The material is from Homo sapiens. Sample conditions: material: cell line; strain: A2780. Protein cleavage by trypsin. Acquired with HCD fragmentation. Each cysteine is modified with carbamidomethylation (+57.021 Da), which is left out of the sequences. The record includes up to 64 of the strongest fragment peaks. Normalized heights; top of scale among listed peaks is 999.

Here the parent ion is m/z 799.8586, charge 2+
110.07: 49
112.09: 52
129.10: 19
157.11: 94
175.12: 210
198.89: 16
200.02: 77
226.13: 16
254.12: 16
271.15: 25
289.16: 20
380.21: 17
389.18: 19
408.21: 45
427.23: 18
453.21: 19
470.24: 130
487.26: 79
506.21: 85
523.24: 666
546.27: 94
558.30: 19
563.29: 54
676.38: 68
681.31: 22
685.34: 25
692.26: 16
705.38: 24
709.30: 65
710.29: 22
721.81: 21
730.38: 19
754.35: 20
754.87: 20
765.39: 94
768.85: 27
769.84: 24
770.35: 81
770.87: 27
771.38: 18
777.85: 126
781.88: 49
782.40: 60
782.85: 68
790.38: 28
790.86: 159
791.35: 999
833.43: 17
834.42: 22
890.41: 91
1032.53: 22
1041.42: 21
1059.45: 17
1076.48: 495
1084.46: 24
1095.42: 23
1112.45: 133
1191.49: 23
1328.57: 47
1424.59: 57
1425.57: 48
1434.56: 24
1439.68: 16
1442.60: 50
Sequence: RNHDGECTAAPTNR
Estimated confidence: secure
Elemental formula: C61H99N25O24S; Calculated mass: 1597.7016 Da; Mass error: +0.7 ppm; Backbone bonds with an ion: 10 of 13; Taxon: Homo sapiens; Precursor neutral mass: 1597.703 Da
Marked peaks: y1 = 175.12, y2 = 289.16, y4 = 487.26, y5 = 558.30, y7 = 730.38, y8 = 890.41, y10 = 1076.48, y11 = 1191.49, y12 = 1328.57, y13 = 1442.60, y13(2+) = 721.81, b2 = 271.15, b3 = 408.21, b4 = 523.24, b6 = 709.30, b9 = 1041.42, b10 = 1112.45, b13 = 1424.59, y1-18 = 157.11, y4-17 = 470.24, y10-17 = 1059.45, y13-17 = 1425.57, b2-17 = 254.12, b4-17 = 506.21, b10-17 = 1095.42, a3 = 380.21, a10 = 1084.46, p-18(2+) = 790.86, p-17(2+) = 791.35, imm H = 110.07, imm R-17 = 112.09